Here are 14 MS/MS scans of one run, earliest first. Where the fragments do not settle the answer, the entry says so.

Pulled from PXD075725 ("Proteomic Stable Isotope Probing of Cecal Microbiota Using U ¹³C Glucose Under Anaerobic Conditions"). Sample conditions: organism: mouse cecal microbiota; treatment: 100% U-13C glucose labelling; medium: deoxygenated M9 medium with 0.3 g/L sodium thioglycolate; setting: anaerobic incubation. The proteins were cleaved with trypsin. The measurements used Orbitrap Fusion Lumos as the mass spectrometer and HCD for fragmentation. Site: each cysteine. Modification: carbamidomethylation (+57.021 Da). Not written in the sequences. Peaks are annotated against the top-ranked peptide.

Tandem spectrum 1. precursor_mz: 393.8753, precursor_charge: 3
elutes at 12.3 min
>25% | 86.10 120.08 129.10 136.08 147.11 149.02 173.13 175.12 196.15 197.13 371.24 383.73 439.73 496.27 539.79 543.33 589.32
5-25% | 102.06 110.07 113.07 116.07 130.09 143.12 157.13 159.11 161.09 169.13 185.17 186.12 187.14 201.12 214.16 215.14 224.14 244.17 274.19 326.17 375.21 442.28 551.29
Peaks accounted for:
y1 175.12
y6++ 375.21
y7++ 439.73
y8++ 496.27
y9++ 539.79
a2 161.09
imm L/I 86.10
imm E 102.06
imm Y 136.08
Best hit: TSLEAYSRPR [very high, 99%]
Chemical formula: C50H82N16O17 | Mass error: -0.3 ppm

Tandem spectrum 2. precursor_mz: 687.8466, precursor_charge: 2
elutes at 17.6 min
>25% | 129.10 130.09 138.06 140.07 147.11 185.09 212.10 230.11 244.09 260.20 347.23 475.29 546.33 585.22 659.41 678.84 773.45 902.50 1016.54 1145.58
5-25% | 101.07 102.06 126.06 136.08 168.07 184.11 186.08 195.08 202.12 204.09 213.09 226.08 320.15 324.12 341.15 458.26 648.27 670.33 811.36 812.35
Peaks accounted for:
y1 147.11
y2 260.20
y3 347.23
y4 475.29
y5 546.33
y6 659.41
y7 773.45
y8 902.50
y9 1016.54
y10 1145.58
b2 230.11
y1-H2O 129.10
y1-NH3 130.09
y4-NH3 458.26
b2-H2O 212.10
b2-NH3 213.09
b3-H2O 341.15
b5-NH3 585.22
b7-H2O 811.36
b7-NH3 812.35
a1 101.07
a2 202.12
precursor-H2O++ 678.84
EN-H2O internal 226.08
EN internal 244.09
imm E 102.06
Best hit: QTENENLAQSIK [very high, 99%]
Chemical formula: C56H95N17O23 | Mass error: -0.0 ppm

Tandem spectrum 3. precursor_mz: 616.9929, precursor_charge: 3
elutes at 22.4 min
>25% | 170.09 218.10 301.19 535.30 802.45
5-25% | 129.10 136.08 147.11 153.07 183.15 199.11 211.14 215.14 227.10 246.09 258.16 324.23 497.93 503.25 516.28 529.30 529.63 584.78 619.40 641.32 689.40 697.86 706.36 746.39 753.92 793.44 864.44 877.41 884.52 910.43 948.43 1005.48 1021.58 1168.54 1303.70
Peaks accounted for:
y1 147.11
y3 301.19
y8 884.52
y9 1021.58
y13++ 689.40
y14++ 753.92
y15++ 802.45
y15+++ 535.30
b2 246.09
y1-H2O 129.10
y15-H2O++ 793.44
b9-NH3 948.43
a2 218.10
PE-CO internal 199.11
PE internal 227.10
Best hit: NMPEGTVVHNVELKPGK [high, 90%]
Chemical formula: C80H133N23O25S | Mass error: +0.3 ppm

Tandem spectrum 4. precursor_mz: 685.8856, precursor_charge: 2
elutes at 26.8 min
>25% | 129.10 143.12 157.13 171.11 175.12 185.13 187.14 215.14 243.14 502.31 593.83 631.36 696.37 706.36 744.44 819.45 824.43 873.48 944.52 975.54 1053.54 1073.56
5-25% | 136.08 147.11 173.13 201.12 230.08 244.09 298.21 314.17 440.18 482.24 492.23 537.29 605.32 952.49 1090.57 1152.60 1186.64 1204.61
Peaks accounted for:
y1 175.12
y4 502.31
y5 631.36
y6 744.44
y7 873.48
y8 944.52
y9 1073.56
y9++ 537.29
y10 1186.64
y10++ 593.83
b2 185.13
b3 298.21
a2 157.13
IEA internal 314.17
Best hit: ALIEAELEAQKR [very high, 99%]
Chemical formula: C59H103N17O20 | Mass error: +0.1 ppm

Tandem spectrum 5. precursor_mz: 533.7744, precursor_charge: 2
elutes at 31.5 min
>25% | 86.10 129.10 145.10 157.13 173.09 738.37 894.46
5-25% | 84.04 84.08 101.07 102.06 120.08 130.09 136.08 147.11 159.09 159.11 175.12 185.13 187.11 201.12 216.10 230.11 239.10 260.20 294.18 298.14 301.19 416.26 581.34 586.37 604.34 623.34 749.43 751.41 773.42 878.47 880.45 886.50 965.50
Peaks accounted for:
y1 147.11
y2 294.18
y5 623.34
y6 738.37
y8 894.46
y9 965.50
b2 173.09
b3 230.11
y1-H2O 129.10
y1-NH3 130.09
a2 145.10
SI internal 201.12
imm E-H2O 84.04
imm K-NH3 84.08
imm L/I 86.10
imm E 102.06
imm F 120.08
Best hit: TAGVDESIFK [very high, 99%]
Chemical formula: C47H75N11O17 | Mass error: +0.0 ppm
Further peaks fit a co-eluting peptide: VSEYGLQLR (2+, m/z 532.79): y1 175.12, b2 187.11, y3 416.26, y5 586.37, y6 749.43, y7 878.47

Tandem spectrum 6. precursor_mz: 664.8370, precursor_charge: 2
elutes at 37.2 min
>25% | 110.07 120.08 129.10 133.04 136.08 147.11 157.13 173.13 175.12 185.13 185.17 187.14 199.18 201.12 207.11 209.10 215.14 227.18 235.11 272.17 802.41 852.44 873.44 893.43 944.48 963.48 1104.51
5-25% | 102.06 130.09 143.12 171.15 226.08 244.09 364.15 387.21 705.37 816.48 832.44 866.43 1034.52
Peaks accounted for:
y1 147.11
y5 705.37
y6 852.44
b2 235.11
b3 364.15
y1-H2O 129.10
y1-NH3 130.09
a2 207.11
imm E 102.06
imm F 120.08
imm C(cam) 133.04
imm Y 136.08
Best hit: YAELFCELRK [very high, 99%]
Chemical formula: C60H93N15O17S | Mass error: -0.0 ppm

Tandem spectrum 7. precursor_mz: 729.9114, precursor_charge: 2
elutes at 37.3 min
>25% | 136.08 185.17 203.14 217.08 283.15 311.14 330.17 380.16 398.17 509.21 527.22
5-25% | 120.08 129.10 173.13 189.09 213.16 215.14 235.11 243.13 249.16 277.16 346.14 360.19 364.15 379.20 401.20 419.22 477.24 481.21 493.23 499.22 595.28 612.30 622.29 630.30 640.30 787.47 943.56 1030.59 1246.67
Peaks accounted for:
y9 787.47
y11 943.56
y12 1030.59
y14 1246.67
b2 213.16
y1-H2O 129.10
a2 185.17
Best hit: LVSESGVGTIAAGVAK [high, 90%]
Chemical formula: C63H111N17O22 | Mass error: -0.5 ppm

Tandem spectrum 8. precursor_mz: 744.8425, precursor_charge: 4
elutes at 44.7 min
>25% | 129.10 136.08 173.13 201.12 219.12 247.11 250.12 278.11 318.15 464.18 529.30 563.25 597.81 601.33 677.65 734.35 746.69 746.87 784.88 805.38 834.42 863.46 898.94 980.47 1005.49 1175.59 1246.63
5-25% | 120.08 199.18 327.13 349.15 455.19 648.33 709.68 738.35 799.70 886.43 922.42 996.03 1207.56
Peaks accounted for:
y9++ 597.81
y12++ 734.35
y13++ 784.88
y14++ 834.42
y15++ 898.94
y16++ 980.47
y20++ 1207.56
y20+++ 805.38
b2 278.11
b3 349.15
b4 464.18
b5 563.25
y1-H2O 129.10
a2 250.12
VT-CO internal 173.13
VT internal 201.12
PND internal 327.13
PNDQ internal 455.19
imm Y 136.08
Best hit: NYADVPNDQYEVTSADIRDEYNKEK [high, 90%]
Chemical formula: C127H190N34O49 | Mass error: -0.4 ppm

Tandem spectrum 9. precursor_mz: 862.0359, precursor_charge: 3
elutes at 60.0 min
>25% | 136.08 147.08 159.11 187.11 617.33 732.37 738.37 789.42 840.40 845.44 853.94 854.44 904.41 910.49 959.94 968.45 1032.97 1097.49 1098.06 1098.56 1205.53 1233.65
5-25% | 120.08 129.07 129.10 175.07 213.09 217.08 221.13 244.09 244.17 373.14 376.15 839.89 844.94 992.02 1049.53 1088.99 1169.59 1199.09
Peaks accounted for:
y14++ 839.89
y15++ 904.41
y16++ 968.45
y17++ 1032.97
y18++ 1097.49
y20++ 1205.53
b2 175.07
y1-H2O 129.10
y16-NH3++ 959.94
y18-NH3++ 1088.99
b3-H2O 244.09
b4-H2O 373.14
a2 147.08
imm F 120.08
y14++ isotope 840.40
Best hit: SSSEEEQESDLSHEINDSFTWK [high, 90%]
Chemical formula: C108H158N28O46 | Mass error: -1.0 ppm

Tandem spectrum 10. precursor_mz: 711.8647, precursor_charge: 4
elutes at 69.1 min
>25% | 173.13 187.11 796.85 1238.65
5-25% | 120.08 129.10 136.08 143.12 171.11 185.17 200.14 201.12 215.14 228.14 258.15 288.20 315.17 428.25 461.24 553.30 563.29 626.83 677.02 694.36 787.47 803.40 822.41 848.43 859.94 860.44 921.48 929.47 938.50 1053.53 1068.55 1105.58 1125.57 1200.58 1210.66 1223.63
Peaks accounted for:
y2 288.20
y8+++ 315.17
y12++ 694.36
y14++ 803.40
y15++ 859.94
imm F 120.08
y15++ isotope 860.44
Best hit: SNKGCNVPGVILSMPFISPKDEADIR [low, 60%] or none of these [low, 40%]

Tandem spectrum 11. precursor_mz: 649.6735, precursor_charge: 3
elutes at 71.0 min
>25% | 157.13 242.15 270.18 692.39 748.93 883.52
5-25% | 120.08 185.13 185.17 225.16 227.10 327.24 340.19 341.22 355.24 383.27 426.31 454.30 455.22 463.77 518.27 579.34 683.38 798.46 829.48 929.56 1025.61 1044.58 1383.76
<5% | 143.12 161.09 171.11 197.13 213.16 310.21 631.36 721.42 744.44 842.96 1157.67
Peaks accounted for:
y12++ 721.42
y14++ 842.96
imm F 120.08
Best hit: FDNELEVEDLKELVVR [low, 60%] or none of these [low, 40%]

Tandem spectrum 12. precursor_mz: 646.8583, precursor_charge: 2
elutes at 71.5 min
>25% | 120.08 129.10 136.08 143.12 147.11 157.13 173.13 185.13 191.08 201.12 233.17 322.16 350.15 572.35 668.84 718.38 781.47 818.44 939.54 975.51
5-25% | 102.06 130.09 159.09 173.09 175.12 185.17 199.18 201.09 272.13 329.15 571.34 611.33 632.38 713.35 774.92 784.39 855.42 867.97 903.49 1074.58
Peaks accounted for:
y1 147.11
b2 201.12
y1-H2O 129.10
y1-NH3 130.09
y9-H2O 1074.58
a2 173.13
imm E 102.06
imm Y 136.08
Best hit: LSLEQIVEYAK [low, 60%] or none of these [low, 40%]

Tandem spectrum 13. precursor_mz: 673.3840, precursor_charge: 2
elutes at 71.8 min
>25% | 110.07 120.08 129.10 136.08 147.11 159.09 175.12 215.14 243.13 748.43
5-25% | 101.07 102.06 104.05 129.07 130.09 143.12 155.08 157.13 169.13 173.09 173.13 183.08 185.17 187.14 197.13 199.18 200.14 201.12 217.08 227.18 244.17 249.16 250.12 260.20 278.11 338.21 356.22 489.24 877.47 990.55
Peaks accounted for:
y1 147.11
y2 260.20
y6 748.43
y7 877.47
y8 990.55
b2 243.13
b3 356.22
y1-H2O 129.10
y1-NH3 130.09
b3-H2O 338.21
a1 102.06
a2 215.14
PYID internal 489.24
imm Y 136.08
Best hit: EILLEPYIDLK [very high, 99%]
Chemical formula: C64H104N12O19 | Mass error: -0.5 ppm

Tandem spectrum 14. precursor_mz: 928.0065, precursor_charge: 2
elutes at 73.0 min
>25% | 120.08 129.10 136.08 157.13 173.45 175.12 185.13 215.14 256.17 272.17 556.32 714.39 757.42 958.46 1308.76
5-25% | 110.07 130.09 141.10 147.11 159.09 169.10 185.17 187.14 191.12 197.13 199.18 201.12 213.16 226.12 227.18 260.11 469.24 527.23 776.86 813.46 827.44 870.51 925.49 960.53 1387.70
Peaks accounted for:
y1 175.12
y13 1387.70
b2 185.13
b3 256.17
y16-NH3++ 827.44
a2 157.13
imm F 120.08
Best hit: LAAIVGFNLPDVDAQVGR [low, 60%] or none of these [low, 40%]